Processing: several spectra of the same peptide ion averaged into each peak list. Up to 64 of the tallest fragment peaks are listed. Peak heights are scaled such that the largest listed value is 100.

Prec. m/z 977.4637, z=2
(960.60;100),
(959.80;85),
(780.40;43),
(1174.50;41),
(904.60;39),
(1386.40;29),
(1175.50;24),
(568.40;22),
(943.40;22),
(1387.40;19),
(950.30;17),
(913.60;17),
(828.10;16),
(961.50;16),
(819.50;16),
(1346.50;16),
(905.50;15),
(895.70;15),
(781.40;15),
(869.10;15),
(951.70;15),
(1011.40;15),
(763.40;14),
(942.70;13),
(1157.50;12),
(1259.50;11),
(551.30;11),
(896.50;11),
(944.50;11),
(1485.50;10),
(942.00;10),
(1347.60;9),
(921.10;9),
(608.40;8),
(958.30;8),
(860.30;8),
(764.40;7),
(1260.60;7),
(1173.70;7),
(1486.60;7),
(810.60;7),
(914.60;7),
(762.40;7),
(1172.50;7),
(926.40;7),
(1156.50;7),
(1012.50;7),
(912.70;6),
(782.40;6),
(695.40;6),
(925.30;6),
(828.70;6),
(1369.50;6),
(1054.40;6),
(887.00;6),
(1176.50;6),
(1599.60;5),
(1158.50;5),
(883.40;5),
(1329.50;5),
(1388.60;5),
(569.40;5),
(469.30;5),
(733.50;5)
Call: IWGNHSSTQYPDVNHAK
Confidence: 0.99
Mods: none
Calculated mass: 1952.9129 Da
Share of listed intensity explained: 55%
Cleavages seen: 13 of 16
Source protein: Malate dehydrogenase, cytoplasmic (Mdh1, O88989)
Location: 183-199
Interpreted peaks:
780.40: y7
1174.50: b10
904.60: b16++
1386.40: b12
1175.50: b10 M+1
568.40: y5
943.40: y8
1387.40: b12 M+1
828.10: y15++
1346.50: y12
781.40: y7 M+1
869.10: b15++
1011.40: b9
763.40: y7-NH3
1157.50: b10-NH3
1259.50: y11
551.30: y5-NH3
944.50: y8 M+1
1485.50: b13
1347.60: y12 M+1
921.10: y16++
608.40: b5
1260.60: y11 M+1
1486.60: b13 M+1
762.40: y7-H2O
1172.50: y10
926.40: y8-NH3
1156.50: b10-H2O
1012.50: b9 M+1
695.40: b6
925.30: y8-H2O
1369.50: b12-NH3
1054.40: y9-NH3
1599.60: b14
1158.50: b10-NH3 M+1
883.40: b8
1329.50: y12-NH3
569.40: y5 M+1
469.30: y4

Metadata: Organism: Rattus norvegicus. Note that fragmentation was by CID. Expect fragment mass errors of up to 0.5 m/z.